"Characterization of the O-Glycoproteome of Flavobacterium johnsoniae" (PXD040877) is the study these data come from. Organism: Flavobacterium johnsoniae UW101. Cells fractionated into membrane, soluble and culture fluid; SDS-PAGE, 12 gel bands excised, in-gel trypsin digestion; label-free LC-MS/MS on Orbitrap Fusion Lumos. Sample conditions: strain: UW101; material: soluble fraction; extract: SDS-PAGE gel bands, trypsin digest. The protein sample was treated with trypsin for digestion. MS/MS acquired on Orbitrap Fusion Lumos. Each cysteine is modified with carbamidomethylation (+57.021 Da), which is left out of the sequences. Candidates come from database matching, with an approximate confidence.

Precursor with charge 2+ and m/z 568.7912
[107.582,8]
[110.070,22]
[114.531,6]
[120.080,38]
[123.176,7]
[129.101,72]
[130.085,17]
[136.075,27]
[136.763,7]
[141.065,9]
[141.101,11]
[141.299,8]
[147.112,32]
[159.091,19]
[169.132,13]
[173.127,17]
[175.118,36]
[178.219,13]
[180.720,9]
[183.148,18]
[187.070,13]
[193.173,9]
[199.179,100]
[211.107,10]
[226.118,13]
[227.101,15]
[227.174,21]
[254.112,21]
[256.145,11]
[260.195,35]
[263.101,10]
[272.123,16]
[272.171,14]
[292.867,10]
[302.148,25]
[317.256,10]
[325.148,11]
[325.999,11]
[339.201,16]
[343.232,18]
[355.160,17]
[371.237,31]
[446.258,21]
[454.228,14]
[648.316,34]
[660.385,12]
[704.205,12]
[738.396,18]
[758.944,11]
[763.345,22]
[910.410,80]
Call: LIFDSDGELK (firm, 99%)
Modified residues: none
Molecular formula: C51H81N11O18
Theoretical neutral mass: 1135.5761 Da
Intensity explained: 45%
Bond coverage: 6 of 9
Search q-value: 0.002
Source protein: Six-hairpin glycosidase (Fjoh_4086, A5FCH4)
Location: 508-517
Protein's organism: Flavobacterium johnsoniae
Precursor neutral mass: 1135.568 Da
Marked peaks:
a2: 199.179
y8: 910.410
y1-H2O: 129.101
Imm-F: 120.080
y2: 260.195
y6: 648.316
y1: 147.112
y7: 763.345
b2: 227.174
y4: 446.258
y1-NH3: 130.085